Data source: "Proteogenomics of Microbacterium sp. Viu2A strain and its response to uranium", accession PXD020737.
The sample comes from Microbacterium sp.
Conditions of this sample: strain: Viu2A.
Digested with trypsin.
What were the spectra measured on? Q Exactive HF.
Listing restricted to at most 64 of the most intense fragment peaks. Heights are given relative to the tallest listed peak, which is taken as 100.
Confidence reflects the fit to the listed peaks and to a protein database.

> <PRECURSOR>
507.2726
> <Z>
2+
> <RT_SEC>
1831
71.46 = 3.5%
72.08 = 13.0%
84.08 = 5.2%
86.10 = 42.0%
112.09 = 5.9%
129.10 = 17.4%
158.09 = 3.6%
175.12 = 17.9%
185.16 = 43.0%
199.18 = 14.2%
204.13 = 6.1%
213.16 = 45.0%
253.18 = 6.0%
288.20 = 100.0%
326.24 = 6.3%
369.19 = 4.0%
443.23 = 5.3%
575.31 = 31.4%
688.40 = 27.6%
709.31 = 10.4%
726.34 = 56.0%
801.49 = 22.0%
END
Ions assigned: 175.12 y1 | 288.20 y2 | 369.19 b3 | 726.34 b6 | 158.09 y1-NH3 | 709.31 b6-NH3 | 86.10 imm(L/I) | 112.09 imm(R-NH3)
Proposed peptides:
1. RPDEIDLR, very likely, 90%
Elemental formula: C42H72N14O15 | Theoretical neutral mass: 1012.5302 Da | Error: +0.5 ppm | Cleavages seen: 3 of 7 | Measured neutral mass: 1012.531 Da